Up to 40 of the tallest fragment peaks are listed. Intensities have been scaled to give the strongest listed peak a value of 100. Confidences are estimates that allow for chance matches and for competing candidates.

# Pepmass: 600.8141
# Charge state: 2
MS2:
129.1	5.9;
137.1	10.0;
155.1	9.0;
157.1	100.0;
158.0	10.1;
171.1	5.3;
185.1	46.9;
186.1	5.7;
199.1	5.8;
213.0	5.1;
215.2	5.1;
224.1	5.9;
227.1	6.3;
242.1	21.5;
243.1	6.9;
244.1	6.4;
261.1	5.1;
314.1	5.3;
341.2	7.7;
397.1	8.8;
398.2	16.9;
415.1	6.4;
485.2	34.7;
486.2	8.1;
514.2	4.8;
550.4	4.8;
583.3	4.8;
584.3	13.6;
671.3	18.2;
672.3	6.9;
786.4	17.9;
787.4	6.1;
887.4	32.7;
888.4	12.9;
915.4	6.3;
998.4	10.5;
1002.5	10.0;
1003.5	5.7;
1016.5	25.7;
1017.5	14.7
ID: ALETDSVSGVSK[Label:13C(6)15N(2)]
How sure: 99%
Modifications: a heavy SILAC label on K12
Formula: C43[13C]6H85N11[15N]2O21
Theoretical neutral mass: 1199.6125 Da
Error: +1.0 ppm
Intensity explained: 81%
Cleavages seen: 10 of 11
From protein: Polycomb protein SUZ12 (SUZ12, Q15022)
Protein positions: 721-732
Species: Homo sapiens
Order taken from the database: A1-L2
Identified fragments: y1-H2O 137.1; y1 155.1; a2 157.1; b2 185.1; y2-H2O 224.1; y2 242.1; b3 314.1; y3 341.2; b4-H2O 397.1; y4 398.2; b4 415.1; y5 485.2; y5 M+1 486.2; y6 584.3; y7 671.3; y7 M+1 672.3; y8 786.4; y8 M+1 787.4; y9 887.4; y9 M+1 888.4; y10-H2O 998.4; y10 1016.5; y10 M+1 1017.5

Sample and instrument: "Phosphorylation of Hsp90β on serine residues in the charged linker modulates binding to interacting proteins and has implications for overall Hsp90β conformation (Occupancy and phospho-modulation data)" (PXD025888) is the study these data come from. Biological source: Homo sapiens. Instrument = Orbitrap Fusion. Fragments were measured at unit resolution, so match them within 0.5 m/z.